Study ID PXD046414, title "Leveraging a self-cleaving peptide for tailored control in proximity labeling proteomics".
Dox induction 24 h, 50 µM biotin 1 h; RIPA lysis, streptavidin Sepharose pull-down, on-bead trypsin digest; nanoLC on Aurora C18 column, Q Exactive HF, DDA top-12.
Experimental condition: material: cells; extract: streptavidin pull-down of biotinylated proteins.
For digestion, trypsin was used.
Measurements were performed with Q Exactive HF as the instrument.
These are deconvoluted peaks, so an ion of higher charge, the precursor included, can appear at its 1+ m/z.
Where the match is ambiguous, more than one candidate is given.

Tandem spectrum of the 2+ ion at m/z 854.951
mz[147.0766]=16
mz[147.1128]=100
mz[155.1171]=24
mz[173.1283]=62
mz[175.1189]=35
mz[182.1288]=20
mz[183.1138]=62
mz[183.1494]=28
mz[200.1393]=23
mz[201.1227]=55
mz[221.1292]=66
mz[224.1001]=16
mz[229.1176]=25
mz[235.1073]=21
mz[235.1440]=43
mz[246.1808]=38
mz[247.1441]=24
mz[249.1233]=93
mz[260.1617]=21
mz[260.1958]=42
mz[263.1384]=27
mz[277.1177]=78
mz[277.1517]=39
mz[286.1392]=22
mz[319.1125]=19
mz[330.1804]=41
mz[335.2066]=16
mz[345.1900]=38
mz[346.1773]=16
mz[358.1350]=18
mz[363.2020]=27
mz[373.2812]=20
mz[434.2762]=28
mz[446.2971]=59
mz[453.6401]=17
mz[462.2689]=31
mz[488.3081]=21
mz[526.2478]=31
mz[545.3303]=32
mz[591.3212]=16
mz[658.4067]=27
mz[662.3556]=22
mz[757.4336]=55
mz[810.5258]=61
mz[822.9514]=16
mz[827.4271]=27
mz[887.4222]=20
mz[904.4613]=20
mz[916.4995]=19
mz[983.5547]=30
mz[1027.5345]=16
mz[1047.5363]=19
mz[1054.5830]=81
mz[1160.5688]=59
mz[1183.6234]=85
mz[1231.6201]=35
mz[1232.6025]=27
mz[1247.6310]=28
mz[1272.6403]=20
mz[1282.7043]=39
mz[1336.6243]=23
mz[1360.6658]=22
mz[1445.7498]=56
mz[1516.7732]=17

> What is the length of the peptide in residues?
15 residues.

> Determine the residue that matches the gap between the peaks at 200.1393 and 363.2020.
Measured gap 163.0627 versus residue mass 163.0633: a match to tyrosine (Y).

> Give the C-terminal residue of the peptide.
K = lysine.

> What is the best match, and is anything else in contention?
KAYVEANQM[+15.9949]LGDLIK (99%)

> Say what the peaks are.
147.1128 y1, 1054.5830 y10-CH4SO, 183.1138 b2-NH3, 260.1958 y2, 1282.7043 y12-CH4SO, 345.1900 b3-H2O, 545.3303 y5, 526.2478 b9²⁺, 462.2689 b4, 983.5547 y9-CH4SO, 434.2762 a4, 1247.6310 y11, 363.2020 b3, 658.4067 y6, 200.1393 b2, 1336.6243 b12, 662.3556 b6, 286.1392 LGD internal, 488.3081 y4, 904.4613 b8, 887.4222 b8-NH3, 373.2812 y3, 182.1288 b2-H2O, 1047.5363 y9, 335.2066 a3, 591.3212 b5, 822.9514 p-CH4SO²⁺, 346.1773 b3-NH3

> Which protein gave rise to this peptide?
Pyruvate carboxylase, mitochondrial (PC, P11498), residues 892 to 906.

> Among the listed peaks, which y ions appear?
y1, y2, y3, y4, y5, y6, y9 and y11.

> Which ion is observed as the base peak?
The ion observed at m/z 147.1128 is y1. It represents the last residue (K), charge 1+.